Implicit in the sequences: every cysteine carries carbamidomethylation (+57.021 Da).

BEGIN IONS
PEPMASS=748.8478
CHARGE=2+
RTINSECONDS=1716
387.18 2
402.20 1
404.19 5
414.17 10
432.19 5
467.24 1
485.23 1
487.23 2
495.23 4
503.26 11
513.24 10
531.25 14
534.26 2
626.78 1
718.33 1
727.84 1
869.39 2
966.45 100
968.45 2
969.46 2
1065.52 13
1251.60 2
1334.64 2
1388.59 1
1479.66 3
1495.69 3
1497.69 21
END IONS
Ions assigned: y7 = 869.39 | y8 +P = 966.45 | y9 +V = 1065.52 | y10 +W = 1251.60 | b4 = 432.19 | b5 +V = 531.25 | y11-H2O = 1334.64 | b4-H2O = 414.17 | b5-H2O = 513.24 | a4 = 404.19 | a5 = 503.26
Possible identities:
- GSTWVPSSELDYR	good, 90%
Elemental formula: C66H97N17O23; Monoisotopic mass: 1495.6943 Da; Mass error: -8.9 ppm; Intensity explained: 77%; Bond coverage: 4 of 12; Species: Periconia digitata; Precursor neutral mass: 1495.681 Da

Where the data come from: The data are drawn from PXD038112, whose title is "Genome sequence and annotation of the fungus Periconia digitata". The sample analysed here came from Periconia digitata. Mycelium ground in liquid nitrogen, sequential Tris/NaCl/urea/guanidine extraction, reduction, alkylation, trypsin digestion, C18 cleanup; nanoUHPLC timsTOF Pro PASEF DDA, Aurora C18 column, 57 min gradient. Sample details: strain: Y3 (CNCM I-4278); material: mycelium. Cleavage enzyme: trypsin. Instrument of acquisition: timsTOF Pro.